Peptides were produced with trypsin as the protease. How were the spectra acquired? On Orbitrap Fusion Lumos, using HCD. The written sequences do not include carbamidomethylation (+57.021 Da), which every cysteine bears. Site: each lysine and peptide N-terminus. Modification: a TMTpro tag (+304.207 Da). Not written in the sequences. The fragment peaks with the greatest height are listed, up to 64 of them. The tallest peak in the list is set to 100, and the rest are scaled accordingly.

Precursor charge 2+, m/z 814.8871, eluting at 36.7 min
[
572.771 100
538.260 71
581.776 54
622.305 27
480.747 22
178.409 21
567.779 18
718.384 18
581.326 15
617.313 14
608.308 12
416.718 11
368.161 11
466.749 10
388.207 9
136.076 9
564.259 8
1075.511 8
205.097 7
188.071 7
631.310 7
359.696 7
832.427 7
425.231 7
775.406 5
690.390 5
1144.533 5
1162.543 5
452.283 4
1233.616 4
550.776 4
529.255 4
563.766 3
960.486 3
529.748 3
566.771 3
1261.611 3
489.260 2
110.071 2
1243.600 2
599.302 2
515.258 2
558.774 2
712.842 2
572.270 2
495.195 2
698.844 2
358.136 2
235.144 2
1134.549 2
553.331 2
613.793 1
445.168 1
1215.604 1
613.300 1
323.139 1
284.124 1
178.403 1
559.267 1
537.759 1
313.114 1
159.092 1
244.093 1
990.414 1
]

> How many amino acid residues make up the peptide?
It contains 11 residues.

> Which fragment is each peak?
205.097 = y1 +W, 368.161 = y2 +Y, 452.283 = b1 +F, 581.326 = b2 +E, 718.384 = b3 +H, 775.406 = b4 +G, 832.427 = b5 +G, 416.718 = b5^2, 960.486 = b6 +Q, 480.747 = b6^2, 1075.511 = b7 +D, 538.260 = b7^2, 1162.543 = b8 +S, 581.776 = b8^2, 1261.611 = b9 +V, 631.310 = b9^2, 712.842 = b10^2 +Y, 529.255 = b7-18^2, 529.748 = b7-17^2, 1144.533 = b8-18, 572.771 = b8-18^2, 1243.600 = b9-18, 622.305 = b9-18^2, 553.331 = a2, 690.390 = a3, 1134.549 = a8, 1233.616 = a9, 244.093 = int QD, 358.136 = int GGQD, 110.071 = imm H, 136.076 = imm Y, 159.092 = imm W

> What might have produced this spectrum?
{"FEHGGQDSVYW": "high, 99%"}